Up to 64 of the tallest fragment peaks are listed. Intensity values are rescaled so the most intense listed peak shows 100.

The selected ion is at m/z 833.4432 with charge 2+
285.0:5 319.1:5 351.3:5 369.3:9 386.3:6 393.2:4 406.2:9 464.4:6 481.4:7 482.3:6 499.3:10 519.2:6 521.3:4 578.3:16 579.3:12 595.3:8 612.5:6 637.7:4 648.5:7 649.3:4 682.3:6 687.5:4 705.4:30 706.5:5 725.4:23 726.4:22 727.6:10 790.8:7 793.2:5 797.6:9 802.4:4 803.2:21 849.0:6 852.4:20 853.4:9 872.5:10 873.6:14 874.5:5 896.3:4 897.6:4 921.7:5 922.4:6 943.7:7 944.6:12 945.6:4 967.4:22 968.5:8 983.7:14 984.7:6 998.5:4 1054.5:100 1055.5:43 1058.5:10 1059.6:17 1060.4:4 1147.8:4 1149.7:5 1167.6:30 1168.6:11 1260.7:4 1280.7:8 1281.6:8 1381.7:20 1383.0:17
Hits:
1) K[+43.0058]ITLISDFGEISGSR, low
2) [+43.0058]-KITLISDFGEISGSR, low
Fragment annotation under the best match:
285.0 5 ?
319.1 5 y3
351.3 5 ?
369.3 9 b3-NH3
386.3 6 b3
393.2 4 ?
406.2 9 y4
464.4 6 ?
481.4 7 b4-H2O
482.3 6 ?
499.3 10 b4
519.2 6 y5
521.3 4 ?
578.3 16 ?
579.3 12 ?
595.3 8 b5-NH3
612.5 6 b5
637.7 4 ?
648.5 7 y6
649.3 4 ?
682.3 6 ?
687.5 4 y7-H2O
705.4 30 y7
706.5 5 y7+i
725.4 23 ?
726.4 22 ?
727.6 10 ?
790.8 7 ?
793.2 5 ?
797.6 9 ?
802.4 4 ?
803.2 21 ?
849.0 6 ?
852.4 20 y8
853.4 9 y8+i
872.5 10 ?
873.6 14 ?
874.5 5 ?
896.3 4 ?
897.6 4 ?
921.7 5 ?
922.4 6 ?
943.7 7 ?
944.6 12 b8-NH3
945.6 4 b8-NH3+i
967.4 22 y9
968.5 8 y9+i
983.7 14 ?
984.7 6 ?
998.5 4 ?
1054.5 100 y10
1055.5 43 y10+i
1058.5 10 ?
1059.6 17 ?
1060.4 4 ?
1147.8 4 ?
1149.7 5 y11-H2O
1167.6 30 y11
1168.6 11 y11+i
1260.7 4 b11
1280.7 8 y12
1281.6 8 y12+i
1381.7 20 y13
1383.0 17 ?

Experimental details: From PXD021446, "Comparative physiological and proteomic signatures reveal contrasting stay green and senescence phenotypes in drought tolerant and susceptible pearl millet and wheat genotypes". The study's record names Triticum aestivum and [Pennisetum] glaucum subsp. monodii. Experimental condition: extract: total protein, SDS-PAGE pre-fractionated, in-gel tryptic digest. Proteins were subjected to digestion with trypsin. Instrument used: LTQ Orbitrap Elite. Fragmentation used: CID. Fragment masses are of low resolution, good to about 0.5 m/z.